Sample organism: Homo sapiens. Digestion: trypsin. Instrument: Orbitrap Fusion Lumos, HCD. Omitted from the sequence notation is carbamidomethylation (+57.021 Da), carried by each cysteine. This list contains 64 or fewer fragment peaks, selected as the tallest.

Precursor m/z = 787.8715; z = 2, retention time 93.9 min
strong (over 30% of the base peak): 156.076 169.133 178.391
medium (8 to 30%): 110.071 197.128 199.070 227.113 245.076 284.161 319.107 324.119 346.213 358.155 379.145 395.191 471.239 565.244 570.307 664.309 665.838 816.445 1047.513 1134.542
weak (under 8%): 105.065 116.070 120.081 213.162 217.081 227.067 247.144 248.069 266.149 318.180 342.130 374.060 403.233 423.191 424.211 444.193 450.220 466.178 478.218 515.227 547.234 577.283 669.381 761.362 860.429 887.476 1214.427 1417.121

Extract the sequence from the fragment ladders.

A precursor at m/z 787.8715 with charge 2+ means a neutral mass of 1573.728 Da.

y-ion series, C-terminus onward, starting at 19.018 (water plus a proton):
y1 156.076: +137.058 = H
y2 227.113: +71.037 = A
y3 358.155: +131.042 = M
y4 471.239: +113.084 = L/I
y5 570.307: +99.068 = V
y6 669.381: +99.074 = V
y7 816.445: +147.064 = F
y8 887.476: +71.031 = A
y9 1047.513: +160.037 = C(+57.02)
y10 1134.542: +87.029 = S
MH+ exceeds the last y ion by 440.19, corresponding to residues not identified by this step

b ladder from the N-terminus, baseline proton = 1.007:
b2 245.076: +244.069 = possibly D + E, or M(+15.99) + P (order not shown)
b3 342.130: +97.054 = P

b 342.130 plus y 1134.542 differs from the neutral mass plus two protons by 99.07 = V

From these steps alone: {244.069}PVSCAFVVLMAH. Mass does not tell L from I, so L stands for either.

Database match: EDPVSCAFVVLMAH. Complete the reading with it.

244.069 Da is ED, whose residues add up to 244.070.
Total: 1573.727 Da calculated, 1573.728 Da from the precursor.

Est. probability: 99%
Assigned peaks: immonium H (110.071), immonium F (120.081), y1+ (156.076), internal-PV-CO (169.133), internal-PV (197.128), a2+ (217.081), b2-H2O+ (227.067), y2+ (227.113), b2+ (245.076), internal-FV (247.144), internal-SC (248.069), internal-PVS-H2O (266.149), internal-PVS (284.161), internal-AFV (318.180), internal-SCA (319.107), b3-H2O+ (324.119), b3+ (342.130), internal-FVV (346.213), y3+ (358.155), internal-CAF (379.145), b4-H2O+ (423.191), internal-PVSC (444.193), internal-SCAF (466.178), y4+ (471.239), internal-PVSCA (515.227), y5+ (570.307), y12++ (665.838), y6+ (669.381), y7+ (816.445), y8+ (887.476), y9+ (1047.513), y10+ (1134.542)